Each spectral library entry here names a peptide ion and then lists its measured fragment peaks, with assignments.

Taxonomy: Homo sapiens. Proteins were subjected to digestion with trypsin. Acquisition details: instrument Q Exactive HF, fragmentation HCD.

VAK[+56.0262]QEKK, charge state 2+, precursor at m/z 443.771
70.07/23
72.08/1000 [V immonium]
84.08/202 [K-NH3 immonium]
114.09/27
129.10/214 [y1-H2O+]
130.09/75 [y1-NH3+]
130.10/38
140.11/281
143.12/318 [a2+]
147.11/191 [y1+]
157.13/43
171.11/216 [b2+]
175.12/46
217.10/42
244.17/91
256.17/66 [internal AK[+56.0262]]
257.20/26 [y2-H2O+]
258.11/39 [internal QE]
275.21/167 [y2+]
299.17/71
303.24/69
313.19/90 [internal K[+56.0262]Q]
315.69/41
351.21/296
355.23/117 [b3+]
358.72/141 [y5++]
359.03/106
384.22/40 [internal AK[+56.0262]Q]
387.22/68
394.24/344 [y6++]
404.25/44 [y3+]
434.75/31
435.25/41
513.27/61 [internal AK[+56.0262]QE]
514.29/35 [y4-H2O+]
515.28/76 [y4-NH3+]
532.31/123 [y4+]
612.34/35 [b5+]
716.43/254 [y5+]
787.47/280 [y6+]
Conf.: probable, 90%

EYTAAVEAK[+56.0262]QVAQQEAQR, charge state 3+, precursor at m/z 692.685
173.09/59 [internal TA]
175.12/158 [y1+]
200.10/56 [internal AQ]
244.13/60 [internal TAA]
247.11/122
256.17/96 [internal AK[+56.0262]]
265.12/323 [a2+]
275.10/74 [b2-H2O+]
293.11/96 [b2+]
303.18/80 [y2+]
313.19/125 [internal K[+56.0262]Q]
358.14/159
367.20/107 [internal EAK[+56.0262]-H2O]
371.19/63 [y6-H2O++]
374.22/164 [y3+]
376.15/211 [b3-H2O+]
384.22/92 [internal AK[+56.0262]Q]
385.21/122 [internal EAK[+56.0262]]
429.18/135
447.19/254 [b4-H2O+]
495.25/58
503.26/172 [y4+]
518.23/215 [b5-H2O+]
536.23/81 [b5+]
612.34/68 [y10-H2O++]
617.30/80 [b6-H2O+]
631.32/333 [y5+]
635.31/66 [b6+]
742.35/105 [y6-NH3+]
746.33/56 [b7-H2O+]
759.38/440 [y6+]
813.39/81 [y7-NH3+]
830.41/1000 [y7+]
835.39/55 [b8+]
912.42/56
929.48/465 [y8+]
1040.52/130 [y9-NH3+]
1057.54/355 [y9+]
1241.66/72 [y10+]
1312.70/66 [y11+]
Conf.: probable, 90%